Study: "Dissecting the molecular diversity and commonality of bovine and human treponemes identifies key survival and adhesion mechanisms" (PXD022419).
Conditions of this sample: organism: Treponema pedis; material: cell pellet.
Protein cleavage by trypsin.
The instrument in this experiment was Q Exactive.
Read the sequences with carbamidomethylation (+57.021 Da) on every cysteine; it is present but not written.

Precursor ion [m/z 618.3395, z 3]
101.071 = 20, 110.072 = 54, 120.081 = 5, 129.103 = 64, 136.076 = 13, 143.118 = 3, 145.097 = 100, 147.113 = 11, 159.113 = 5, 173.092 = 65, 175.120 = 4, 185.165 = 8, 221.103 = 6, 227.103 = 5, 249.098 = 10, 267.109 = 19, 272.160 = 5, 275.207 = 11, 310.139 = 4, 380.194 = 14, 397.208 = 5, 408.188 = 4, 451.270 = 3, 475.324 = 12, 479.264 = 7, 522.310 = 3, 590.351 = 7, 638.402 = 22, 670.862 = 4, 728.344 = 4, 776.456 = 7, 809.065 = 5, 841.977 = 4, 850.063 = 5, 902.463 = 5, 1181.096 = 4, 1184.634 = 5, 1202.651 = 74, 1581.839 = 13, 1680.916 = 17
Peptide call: TAVIEHPETVSVDSLKK
Confidence: confident
Runners-up: none in contention
Modifications: none
Theoretical neutral mass: 1851.9942 Da
Mass error: +1.3 ppm
Matched intensity: 78%
Bonds covered: 8 of 16
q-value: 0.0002
Peak annotations: imm. H at 110.072, y1-H2O at 129.103, a2 at 145.097, y1 at 147.113, b2 at 173.092, internal PE at 227.103, internal EH-H2O at 249.098, internal EH at 267.109, b3 at 272.160, y2 at 275.207, internal IEH at 380.194, y4 at 475.324, internal VIEH at 479.264, y5 at 590.351, y7 at 776.456, y11 at 1202.651, y14 at 1581.839, y15 at 1680.916